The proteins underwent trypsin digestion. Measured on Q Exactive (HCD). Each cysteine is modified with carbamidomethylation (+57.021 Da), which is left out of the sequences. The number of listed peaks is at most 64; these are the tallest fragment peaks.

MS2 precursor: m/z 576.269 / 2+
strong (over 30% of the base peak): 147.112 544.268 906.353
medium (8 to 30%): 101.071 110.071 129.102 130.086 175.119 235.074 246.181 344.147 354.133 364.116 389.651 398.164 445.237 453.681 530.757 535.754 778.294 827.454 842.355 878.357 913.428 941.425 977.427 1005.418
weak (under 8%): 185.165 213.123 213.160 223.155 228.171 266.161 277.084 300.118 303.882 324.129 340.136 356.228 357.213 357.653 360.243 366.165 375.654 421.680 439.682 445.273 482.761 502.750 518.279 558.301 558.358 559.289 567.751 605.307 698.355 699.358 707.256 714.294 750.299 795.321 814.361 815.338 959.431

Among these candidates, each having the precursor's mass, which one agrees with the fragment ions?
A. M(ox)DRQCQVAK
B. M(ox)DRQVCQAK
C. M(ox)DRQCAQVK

C (M(ox)DRQCAQVK).

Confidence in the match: near certain, 99%
Labelled peaks: y1 147.112; y2 246.181; y4 445.273; y5 605.307; y7 2+ 445.237; y8 2+ 502.750; b5 707.256; b5 2+ 354.133; b6 778.294; b6 2+ 389.651; b7 906.353; b7 2+ 453.681; b8 1005.418; y1-H2O 129.102; y1-NH3 130.086; y2-H2O 228.171; y3-H2O 356.228; y3-NH3 357.213; b6-CH4SO 714.294; b7-CH4SO 842.355; b8-CH4SO 941.425; a2 235.074; a6 750.299; a7 878.357; a8 977.427; prec-CH4SO 2+ 544.268; prec-NH3 2+ 567.751; Imm-Q 101.071